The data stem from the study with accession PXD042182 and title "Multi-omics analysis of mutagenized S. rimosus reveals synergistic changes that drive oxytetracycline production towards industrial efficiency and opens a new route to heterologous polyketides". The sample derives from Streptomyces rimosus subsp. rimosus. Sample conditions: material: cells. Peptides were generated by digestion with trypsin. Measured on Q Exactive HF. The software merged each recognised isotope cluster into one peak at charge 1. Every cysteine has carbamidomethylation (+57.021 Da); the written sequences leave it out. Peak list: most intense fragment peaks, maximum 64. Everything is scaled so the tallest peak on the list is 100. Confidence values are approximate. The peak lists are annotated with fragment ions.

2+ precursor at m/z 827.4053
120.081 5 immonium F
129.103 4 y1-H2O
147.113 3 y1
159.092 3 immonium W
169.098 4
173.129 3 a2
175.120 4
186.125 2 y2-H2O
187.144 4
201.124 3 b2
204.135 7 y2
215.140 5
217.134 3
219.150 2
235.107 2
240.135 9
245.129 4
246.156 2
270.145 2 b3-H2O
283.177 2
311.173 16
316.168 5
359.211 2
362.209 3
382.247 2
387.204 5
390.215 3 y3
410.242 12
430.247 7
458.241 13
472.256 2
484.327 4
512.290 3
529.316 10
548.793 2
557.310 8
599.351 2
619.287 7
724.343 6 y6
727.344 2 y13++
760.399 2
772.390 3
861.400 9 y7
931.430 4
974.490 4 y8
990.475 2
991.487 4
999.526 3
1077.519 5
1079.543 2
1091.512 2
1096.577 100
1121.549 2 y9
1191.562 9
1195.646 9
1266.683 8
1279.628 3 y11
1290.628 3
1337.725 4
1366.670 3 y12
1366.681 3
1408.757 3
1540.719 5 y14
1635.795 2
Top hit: LSSSGTFLHGNYWGK - firm, 99%
Formula: C76H108N20O22 | Bonds covered: 11 of 14 | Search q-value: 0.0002 | From protein: L,D-transpeptidase LppS (lppS5, A0ABY3YZW5) | Stretches of unproven order: G5-T6, G10-Y12